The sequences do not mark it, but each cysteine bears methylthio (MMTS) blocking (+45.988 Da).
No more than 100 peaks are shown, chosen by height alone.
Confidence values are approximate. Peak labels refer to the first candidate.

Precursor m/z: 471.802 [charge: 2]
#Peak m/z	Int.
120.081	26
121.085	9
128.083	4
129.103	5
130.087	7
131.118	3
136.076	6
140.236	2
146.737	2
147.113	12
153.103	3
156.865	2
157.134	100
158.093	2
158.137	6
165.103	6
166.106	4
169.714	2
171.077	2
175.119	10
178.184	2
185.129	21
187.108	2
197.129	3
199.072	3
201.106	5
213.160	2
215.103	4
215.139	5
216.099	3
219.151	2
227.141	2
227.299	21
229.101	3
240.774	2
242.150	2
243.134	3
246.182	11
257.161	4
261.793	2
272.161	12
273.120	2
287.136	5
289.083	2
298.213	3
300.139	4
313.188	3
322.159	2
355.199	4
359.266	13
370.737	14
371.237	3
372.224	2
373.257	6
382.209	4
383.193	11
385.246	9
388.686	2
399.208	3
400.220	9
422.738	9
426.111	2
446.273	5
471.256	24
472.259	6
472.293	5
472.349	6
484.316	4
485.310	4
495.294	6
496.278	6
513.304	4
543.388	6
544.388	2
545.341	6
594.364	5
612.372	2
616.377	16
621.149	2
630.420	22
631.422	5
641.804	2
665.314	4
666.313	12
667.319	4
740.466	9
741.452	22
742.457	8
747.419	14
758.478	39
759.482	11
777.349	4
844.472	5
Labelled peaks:
147.11 y1
246.18 y2
359.27 y3
543.39 y5
630.42 y6
758.48 y7
185.13 b2
313.19 b3
400.22 b4
129.10 y1-H2O
130.09 y1-NH3
740.47 y7-H2O
741.45 y7-NH3
370.74 y7-H2O^2
382.21 b4-H2O
383.19 b4-NH3
157.13 a2
372.22 a4
213.16 internal LV
216.10 internal QS
242.15 internal IQ
272.16 internal SAL
287.14 internal QSA
298.21 internal ALL
385.25 internal SALL
158.14 a2 13C
371.24 y7-H2O^2 13C
544.39 y5 13C
631.42 y6 13C
742.46 y7-NH3 13C
759.48 y7 13C
Peptide call: AIQSALLVK, confident, 99%
Modified residues: none
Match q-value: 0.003
Precursor neutral mass: 941.589 Da
Stretches of unproven order: A1-I2, A5-L6

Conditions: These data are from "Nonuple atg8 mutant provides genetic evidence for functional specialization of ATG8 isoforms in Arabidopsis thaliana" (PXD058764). Biological source: Arabidopsis thaliana. Experimental condition: strain: Col-0; material: seedlings, 7-day-old; extract: streptavidin pull-down of biotinylated proteins, on-bead trypsin digest. Protein cleavage by trypsin. Spectra from Orbitrap Exploris 480, fragmentation method HCD.